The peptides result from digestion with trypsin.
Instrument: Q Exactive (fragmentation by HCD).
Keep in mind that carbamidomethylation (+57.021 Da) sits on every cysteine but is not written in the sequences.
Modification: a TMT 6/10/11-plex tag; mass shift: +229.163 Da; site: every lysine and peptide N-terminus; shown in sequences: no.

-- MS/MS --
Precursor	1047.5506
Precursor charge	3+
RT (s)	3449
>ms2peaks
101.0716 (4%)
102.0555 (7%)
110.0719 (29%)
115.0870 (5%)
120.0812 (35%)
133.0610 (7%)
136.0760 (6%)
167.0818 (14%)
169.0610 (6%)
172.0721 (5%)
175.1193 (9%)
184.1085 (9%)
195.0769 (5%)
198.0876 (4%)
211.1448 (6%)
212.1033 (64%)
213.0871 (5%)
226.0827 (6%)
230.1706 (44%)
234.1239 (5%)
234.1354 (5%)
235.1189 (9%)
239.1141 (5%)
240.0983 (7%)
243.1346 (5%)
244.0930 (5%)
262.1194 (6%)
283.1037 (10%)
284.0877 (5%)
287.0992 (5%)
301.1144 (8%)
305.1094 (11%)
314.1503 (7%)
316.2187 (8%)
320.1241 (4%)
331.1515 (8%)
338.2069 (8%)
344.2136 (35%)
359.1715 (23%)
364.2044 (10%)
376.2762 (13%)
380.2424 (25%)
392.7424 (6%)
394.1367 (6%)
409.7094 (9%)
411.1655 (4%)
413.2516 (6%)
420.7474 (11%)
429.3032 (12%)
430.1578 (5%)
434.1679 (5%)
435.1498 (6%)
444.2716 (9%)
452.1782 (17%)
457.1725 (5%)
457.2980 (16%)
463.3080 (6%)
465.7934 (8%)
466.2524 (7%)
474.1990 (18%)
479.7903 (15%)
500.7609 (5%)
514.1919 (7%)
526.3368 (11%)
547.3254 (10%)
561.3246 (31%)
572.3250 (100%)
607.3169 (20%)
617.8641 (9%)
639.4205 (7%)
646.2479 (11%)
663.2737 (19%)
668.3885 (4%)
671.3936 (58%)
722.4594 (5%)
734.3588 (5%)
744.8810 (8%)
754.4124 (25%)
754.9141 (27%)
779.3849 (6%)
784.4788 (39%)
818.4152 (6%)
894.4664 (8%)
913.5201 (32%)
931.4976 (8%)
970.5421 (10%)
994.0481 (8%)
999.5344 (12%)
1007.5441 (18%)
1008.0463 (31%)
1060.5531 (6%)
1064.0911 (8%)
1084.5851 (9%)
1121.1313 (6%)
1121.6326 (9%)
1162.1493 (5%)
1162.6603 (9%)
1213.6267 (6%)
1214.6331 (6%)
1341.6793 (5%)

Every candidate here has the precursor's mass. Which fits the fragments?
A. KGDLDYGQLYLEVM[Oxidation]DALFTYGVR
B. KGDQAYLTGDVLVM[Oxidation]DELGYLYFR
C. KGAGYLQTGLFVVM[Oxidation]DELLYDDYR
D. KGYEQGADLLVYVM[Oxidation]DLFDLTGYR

Answer: B

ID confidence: near certain, 99%
Annotation: whole tag = 230.1706; imm F = 120.0812; b6++ = 561.3246; b10++ isotope = 754.9141; b3++ = 380.2424; b10++ = 754.4124; b5++ = 479.7903; b4++ = 444.2716; b6 = 1121.6326; b7++ = 617.8641; y1 = 175.1193; y6++ = 409.7094; y7 = 931.4976; y7++ = 466.2524; imm E = 102.0555; y6 = 818.4152; imm Y = 136.0760; y8 = 1060.5531; imm Q = 101.0716; b8++ = 668.3885